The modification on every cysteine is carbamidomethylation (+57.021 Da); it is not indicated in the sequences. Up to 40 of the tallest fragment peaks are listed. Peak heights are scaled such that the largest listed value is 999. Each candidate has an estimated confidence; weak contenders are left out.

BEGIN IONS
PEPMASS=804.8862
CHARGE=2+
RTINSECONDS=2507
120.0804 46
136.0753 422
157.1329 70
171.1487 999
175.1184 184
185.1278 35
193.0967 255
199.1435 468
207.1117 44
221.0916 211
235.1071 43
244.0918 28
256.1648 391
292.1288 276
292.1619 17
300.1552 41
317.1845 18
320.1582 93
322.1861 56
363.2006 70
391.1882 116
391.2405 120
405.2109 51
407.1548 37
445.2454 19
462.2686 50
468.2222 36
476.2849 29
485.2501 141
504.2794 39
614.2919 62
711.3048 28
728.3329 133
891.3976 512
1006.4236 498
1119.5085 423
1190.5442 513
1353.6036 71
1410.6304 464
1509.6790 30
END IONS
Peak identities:
* 175.12 = y1+
* 322.19 = y2+
* 485.25 = y3+
* 614.29 = y4+
* 728.33 = y5+
* 891.40 = y6+
* 1006.42 = y7+
* 1119.51 = y8+
* 1190.54 = y9+
* 1353.60 = y10+
* 1410.63 = y11+
* 199.14 = b2+
* 256.16 = b3+
* 468.22 = y3-NH3+
* 711.30 = y5-NH3+
* 171.15 = a2+
* 157.13 = int(AL-CO)
* 185.13 = int(AL)
* 193.10 = int(GY-CO)
* 207.11 = int(YA-CO)
* 221.09 = int(GY)
* 235.11 = int(YA)
* 244.09 = int(NE)
* 292.13 = int(GYA)
* 300.16 = int(ALD)
* 320.16 = int(VGY)
* 405.21 = int(GYAL)
* 407.15 = int(YNE)
* 120.08 = immonium F
* 136.08 = immonium Y
Assignment: VVGYALDYNEYFR 0.99
Modified residues: none
Monoisotopic mass: 1607.7620 Da
Mass error: -2.6 ppm
Share of listed intensity explained: 93%
Bonds covered: 11 of 12
Precursor neutral mass: 1607.758 Da

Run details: Source species: Homo sapiens. Peptides were fragmented with HCD.